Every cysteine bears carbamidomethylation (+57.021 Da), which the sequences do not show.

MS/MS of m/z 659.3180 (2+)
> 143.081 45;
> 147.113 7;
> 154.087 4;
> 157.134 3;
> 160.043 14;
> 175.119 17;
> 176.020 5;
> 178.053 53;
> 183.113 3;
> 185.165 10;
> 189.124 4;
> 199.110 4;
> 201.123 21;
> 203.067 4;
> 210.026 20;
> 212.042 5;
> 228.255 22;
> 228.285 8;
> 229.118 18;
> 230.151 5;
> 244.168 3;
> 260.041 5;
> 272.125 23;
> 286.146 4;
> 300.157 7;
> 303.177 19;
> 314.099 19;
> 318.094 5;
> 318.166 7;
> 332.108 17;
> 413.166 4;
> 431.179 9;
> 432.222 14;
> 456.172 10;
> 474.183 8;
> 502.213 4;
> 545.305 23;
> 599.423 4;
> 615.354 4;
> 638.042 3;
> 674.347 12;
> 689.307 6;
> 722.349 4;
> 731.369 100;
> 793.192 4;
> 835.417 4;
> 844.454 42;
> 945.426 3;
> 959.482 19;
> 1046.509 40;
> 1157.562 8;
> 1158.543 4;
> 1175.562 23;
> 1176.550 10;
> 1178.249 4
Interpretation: [Carbamyl]-VESDIGEIEQR (0.85); none of these (0.15)
Modifications: carbamylation on the N-terminus
Molecular formula: C53H88N16O23
Calculated monoisotopic mass: 1316.6208 Da
Backbone bonds with an ion: 10 of 10
Neutral mass: 1316.621 Da
Order not shown by the fragments: none
Assigned peaks:
175.12  y1 +R
303.18  y2 +Q
432.22  y3 +E
545.31  y4 +I
674.35  y5 +E
731.37  y6 +G
844.45  y7 +I
959.48  y8 +D
1046.51  y9 +S
1175.56  y10 +E
143.08  b1 +[Carbamyl]-V
272.13  b2 +E
474.18  b4 +SD
456.17  b4-H2O
201.12  internal DI-CO
203.07  internal SD
229.12  internal DI
300.16  internal IGE
314.10  internal ESD-H2O
332.11  internal ESD

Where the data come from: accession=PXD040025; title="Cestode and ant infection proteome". Source species: Temnothorax nylanderi. The proteins underwent trypsin digestion. Which instrument and fragmentation? Q Exactive HF and HCD.